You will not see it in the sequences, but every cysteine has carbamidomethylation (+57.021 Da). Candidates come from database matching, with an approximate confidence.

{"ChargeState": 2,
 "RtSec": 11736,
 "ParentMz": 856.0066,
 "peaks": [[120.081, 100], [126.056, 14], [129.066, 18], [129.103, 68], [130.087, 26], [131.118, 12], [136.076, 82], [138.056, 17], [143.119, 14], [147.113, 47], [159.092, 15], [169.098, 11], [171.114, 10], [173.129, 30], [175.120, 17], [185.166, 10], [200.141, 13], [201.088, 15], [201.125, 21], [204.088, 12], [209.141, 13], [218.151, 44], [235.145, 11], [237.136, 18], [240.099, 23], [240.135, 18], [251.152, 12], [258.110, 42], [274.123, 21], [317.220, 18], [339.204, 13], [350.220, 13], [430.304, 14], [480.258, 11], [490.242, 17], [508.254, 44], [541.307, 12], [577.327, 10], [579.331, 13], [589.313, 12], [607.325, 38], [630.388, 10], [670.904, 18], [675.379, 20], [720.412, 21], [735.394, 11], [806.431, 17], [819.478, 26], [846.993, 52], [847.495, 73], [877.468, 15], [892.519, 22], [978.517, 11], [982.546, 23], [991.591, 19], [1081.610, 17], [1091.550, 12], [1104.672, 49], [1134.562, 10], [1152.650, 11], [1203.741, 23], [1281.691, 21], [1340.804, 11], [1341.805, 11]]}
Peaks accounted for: 147.113 [y1 +K]; 218.151 [y2 +A]; 317.220 [y3 +V]; 430.304 [y4 +L]; 630.388 [y6 +AE]; 892.519 [y8 +YV]; 991.591 [y9 +V]; 1104.672 [y10 +L]; 1203.741 [y11 +V]; 1340.804 [y12 +H]; 670.904 [y12^2]; 258.110 [b2 +EQ]; 508.254 [b4 +IH]; 607.325 [b5 +V]; 720.412 [b6 +L]; 819.478 [b7 +V]; 982.546 [b8 +Y]; 1081.610 [b9 +V]; 541.307 [b9^2]; 1152.650 [b10 +A]; 1281.691 [b11 +E]; 129.103 [y1-H2O]; 130.087 [y1-NH3]; 200.141 [y2-H2O]; 201.125 [y2-NH3]; 240.099 [b2-H2O]; 490.242 [b4-H2O]; 589.313 [b5-H2O]; 480.258 [a4]; 579.331 [a5]; 846.993 [prec-H2O^2]; 143.119 [internal-VA-CO]; 171.114 [internal-VA]; 201.088 [internal-AE]; 209.141 [internal-HV-CO]; 237.136 [internal-HV]; 251.152 [internal-IH]; 350.220 [internal-IHV]; 136.076 [imm(Y)]; 847.495 [prec-H2O^2 isotope]; 1341.805 [y12 isotope]
Putative IDs:
* EQIHVLVYVAELVAK	0.99
Elemental formula: C80H131N19O22
Calculated monoisotopic mass: 1709.9716 Da
Mass error: +15.8 ppm
Matched intensity: 71%
Protein: Perilipin (692833, Q2F665)
Protein positions: 211-225

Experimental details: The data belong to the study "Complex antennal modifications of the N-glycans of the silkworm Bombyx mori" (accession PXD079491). Sample species: Bombyx mori. Sample details: extract: HILIC glycopeptide enrichment, trypsin in-solution digest. Protease used: trypsin. Measured on Q Exactive HF (HCD).